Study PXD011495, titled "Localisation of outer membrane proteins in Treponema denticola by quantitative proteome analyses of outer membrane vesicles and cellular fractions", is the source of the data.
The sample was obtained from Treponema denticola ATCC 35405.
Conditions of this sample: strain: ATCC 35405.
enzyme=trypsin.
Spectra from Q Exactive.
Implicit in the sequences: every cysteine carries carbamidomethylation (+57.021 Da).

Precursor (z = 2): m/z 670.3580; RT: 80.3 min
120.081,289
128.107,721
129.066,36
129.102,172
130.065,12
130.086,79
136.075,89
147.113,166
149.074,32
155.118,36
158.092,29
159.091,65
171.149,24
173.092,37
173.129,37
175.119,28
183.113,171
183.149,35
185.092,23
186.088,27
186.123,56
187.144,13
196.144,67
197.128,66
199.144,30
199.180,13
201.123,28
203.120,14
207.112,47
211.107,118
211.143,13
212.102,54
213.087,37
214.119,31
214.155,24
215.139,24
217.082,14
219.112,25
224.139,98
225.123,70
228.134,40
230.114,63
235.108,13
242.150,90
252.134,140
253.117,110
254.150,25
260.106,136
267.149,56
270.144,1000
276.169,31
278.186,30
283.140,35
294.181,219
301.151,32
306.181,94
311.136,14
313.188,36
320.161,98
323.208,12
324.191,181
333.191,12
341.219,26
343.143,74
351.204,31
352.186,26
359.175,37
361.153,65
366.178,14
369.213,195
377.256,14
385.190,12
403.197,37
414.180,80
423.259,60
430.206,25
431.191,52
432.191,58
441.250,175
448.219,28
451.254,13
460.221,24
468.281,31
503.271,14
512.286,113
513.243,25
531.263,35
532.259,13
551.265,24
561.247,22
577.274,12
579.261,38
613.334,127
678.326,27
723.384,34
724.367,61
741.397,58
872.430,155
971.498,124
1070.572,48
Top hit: [+42.0106]-INVVMQTAFFK
Certainty: 55%
Precursor neutral mass: 1338.701 Da
Assignments:
mz,ion
120.08,Imm-F
128.11,a1
129.10,y1-H2O
130.09,y1-NH3
147.11,y1
171.15,int VV-CO
173.09,int TA
186.12,int NV-CO
199.14,int VV
212.10,int QT-H2O
214.12,int NV
219.11,int AF
230.11,int QT
242.15,a2
252.13,b2-H2O
253.12,b2-NH3
260.11,int MQ
270.14,b2
276.17,y2-H2O
283.14,int QTA-H2O
294.18,y2
301.15,int QTA
313.19,int NVV
320.16,int TAF
341.22,a3
343.14,int MQT-H2O
351.20,b3-H2O
352.19,b3-NH3
359.18,int VMQ
361.15,int MQT
366.18,int AFF
369.21,b3
432.19,int MQTA
441.25,y3
448.22,int QTAF
451.25,b4-NH3
460.22,int VMQT
468.28,b4
512.29,y4
613.33,y5
723.38,y6-H2O
724.37,y6-NH3
741.40,y6
872.43,y7
971.50,y8
1070.57,y9